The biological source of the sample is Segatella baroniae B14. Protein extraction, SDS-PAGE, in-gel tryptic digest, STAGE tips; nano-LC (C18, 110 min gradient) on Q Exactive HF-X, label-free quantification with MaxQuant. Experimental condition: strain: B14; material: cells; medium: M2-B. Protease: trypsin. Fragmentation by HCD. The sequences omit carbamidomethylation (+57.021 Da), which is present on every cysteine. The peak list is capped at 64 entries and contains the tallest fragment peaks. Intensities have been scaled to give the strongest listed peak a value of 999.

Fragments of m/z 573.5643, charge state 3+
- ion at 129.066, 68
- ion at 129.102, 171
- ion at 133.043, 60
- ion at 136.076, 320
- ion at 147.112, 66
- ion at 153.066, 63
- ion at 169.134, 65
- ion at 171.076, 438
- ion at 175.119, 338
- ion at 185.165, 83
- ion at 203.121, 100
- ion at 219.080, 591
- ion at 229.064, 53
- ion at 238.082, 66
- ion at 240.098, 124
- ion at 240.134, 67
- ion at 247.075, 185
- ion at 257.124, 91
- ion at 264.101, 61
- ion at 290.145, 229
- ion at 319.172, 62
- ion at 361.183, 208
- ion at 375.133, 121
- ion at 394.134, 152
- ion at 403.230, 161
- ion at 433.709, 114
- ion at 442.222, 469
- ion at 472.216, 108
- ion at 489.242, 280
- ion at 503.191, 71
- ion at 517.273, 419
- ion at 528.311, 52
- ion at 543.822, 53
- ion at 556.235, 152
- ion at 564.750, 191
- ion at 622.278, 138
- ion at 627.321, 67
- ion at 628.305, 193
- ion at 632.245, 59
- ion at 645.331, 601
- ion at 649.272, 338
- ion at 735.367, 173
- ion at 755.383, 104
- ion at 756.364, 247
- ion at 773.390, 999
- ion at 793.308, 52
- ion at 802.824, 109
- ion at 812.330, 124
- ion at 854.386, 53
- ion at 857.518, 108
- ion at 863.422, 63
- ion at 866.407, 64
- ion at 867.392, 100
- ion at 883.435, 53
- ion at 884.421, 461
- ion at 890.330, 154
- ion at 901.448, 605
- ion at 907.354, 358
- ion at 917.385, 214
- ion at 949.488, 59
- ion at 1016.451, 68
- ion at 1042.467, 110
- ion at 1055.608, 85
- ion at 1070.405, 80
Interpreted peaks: 175.119 [y1 +R], 361.183 [y3 +GE], 489.242 [y4 +Q], 649.272 [y5 +C], 812.330 [y6 +Y], 802.824 [y13^2], 907.354 [b8], 472.216 [y4-NH3], 632.245 [y5-NH3], 890.330 [b8-NH3], 133.043 [imm C(cam)], 136.076 [imm Y]
Sequence: NGDRYEGDYCQGER
Confidence in the match: 90%
Mods: only the fixed ones | Molecular formula: C68H99N23O28S | Explained intensity: 21% | Cleavages seen: 6 of 13 | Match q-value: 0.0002 | From protein: Phosphatidylinositol-4-phosphate 5-kinase (PBR_2623, D8DYX8) | Residues: 199-212 | Species: Segatella baroniae | Precursor neutral mass: 1717.671 Da | Residues whose order the peaks leave open: G2-D8, G12-E13
Likely co-fragmented peptide: DMQQQNLDR, charge 2, m/z 574.26; its peaks: 247.075 [b2], 290.145 [y2], 375.133 [b3], 403.230 [y3], 503.191 [b4], 517.273 [y4], 645.331 [y5], 773.390 [y6], 901.448 [y7]